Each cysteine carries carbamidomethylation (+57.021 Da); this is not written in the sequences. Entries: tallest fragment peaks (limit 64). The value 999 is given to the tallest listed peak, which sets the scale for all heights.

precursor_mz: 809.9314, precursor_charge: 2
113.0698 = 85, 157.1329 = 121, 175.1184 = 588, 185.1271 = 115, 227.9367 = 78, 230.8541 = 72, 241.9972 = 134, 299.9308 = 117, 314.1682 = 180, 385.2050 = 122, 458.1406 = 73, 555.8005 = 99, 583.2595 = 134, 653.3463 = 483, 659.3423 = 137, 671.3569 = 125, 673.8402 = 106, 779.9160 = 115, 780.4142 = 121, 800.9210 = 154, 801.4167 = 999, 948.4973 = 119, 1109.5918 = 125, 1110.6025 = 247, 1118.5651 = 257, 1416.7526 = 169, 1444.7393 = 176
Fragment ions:
- 175.12: y1
- 671.36: y5
- 653.35: y11^2
- 185.13: b2
- 314.17: b3
- 385.21: b4
- 948.50: b9
- 1444.74: b13
- 1118.57: y9-NH3
- 157.13: a2
- 800.92: precursor-H2O^2
- 801.42: precursor-NH3^2
Rank 1: ALEAVGNRHPNWVR (probable, 90%)
Modified residues: none; Formula: C71H111N25O19; Theoretical neutral mass: 1617.8488 Da; Precursor mass error: -0.3 ppm; Intensity explained: 66%; Backbone bonds with an ion: 5 of 13; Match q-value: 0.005; Measured neutral mass: 1617.848 Da

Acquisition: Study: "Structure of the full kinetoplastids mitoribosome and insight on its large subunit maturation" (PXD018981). The study covers Leishmania tarentolae and Trypanosoma cruzi cruzi. The protease here was trypsin. Mass spectrometer used: Q Exactive.